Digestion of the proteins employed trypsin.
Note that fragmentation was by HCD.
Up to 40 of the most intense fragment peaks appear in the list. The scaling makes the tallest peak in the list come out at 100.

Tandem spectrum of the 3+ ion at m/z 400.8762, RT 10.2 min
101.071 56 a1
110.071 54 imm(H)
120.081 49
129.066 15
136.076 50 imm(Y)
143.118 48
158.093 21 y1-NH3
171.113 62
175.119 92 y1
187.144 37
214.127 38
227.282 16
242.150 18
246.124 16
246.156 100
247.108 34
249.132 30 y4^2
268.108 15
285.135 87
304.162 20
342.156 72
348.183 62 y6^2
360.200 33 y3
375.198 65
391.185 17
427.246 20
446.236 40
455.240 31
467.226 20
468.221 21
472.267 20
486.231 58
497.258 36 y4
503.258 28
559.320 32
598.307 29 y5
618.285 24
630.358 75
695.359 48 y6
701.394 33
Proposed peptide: QYTIPTHQGR
Assignment confidence: confident, 99%
Modifications: none; Theoretical neutral mass: 1199.6047 Da; Matched intensity: 32%; Cleavages seen: 5 of 9; Observed mass: 1199.607 Da; Termini: one end was not made by the enzyme